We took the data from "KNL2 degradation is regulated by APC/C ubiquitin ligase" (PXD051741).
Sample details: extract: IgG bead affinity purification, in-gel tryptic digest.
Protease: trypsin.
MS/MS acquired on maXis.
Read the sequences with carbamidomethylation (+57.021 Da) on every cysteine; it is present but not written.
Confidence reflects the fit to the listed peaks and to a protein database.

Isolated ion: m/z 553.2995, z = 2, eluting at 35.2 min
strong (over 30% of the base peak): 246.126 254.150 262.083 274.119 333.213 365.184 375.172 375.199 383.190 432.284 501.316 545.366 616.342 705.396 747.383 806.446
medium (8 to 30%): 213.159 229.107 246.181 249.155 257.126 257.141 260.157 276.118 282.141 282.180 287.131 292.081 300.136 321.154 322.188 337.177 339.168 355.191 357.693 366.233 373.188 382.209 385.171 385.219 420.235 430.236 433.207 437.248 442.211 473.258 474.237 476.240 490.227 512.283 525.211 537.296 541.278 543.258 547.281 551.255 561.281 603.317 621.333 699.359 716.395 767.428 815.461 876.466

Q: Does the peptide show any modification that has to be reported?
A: Negative.

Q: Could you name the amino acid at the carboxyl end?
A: K = lysine.

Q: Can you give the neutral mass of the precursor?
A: 1104.584 Da, from (m/z − 1.00728) × 2.

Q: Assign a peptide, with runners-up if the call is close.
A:
- EGLTCIVSVK - near certain, 99%

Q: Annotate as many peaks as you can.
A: 246.18 y_2+, 282.14 b_3-H2O+, 333.21 y_3+, 373.19 int. CIV, 375.17 int. LTC, 383.19 b_4-H2O+, 432.28 y_4+, 474.24 int. TCIV, 545.37 y_5+, 705.40 y_6+, 806.45 y_7+

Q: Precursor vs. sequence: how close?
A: By calculation the m/z is 553.2997, which means an error of -0.4 ppm.

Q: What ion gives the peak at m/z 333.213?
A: Identity of m/z 333.213: y_3+ - the last 3 residues (SVK), charge 1+.

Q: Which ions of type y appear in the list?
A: y2, y3, y4, y5, y6 and y7.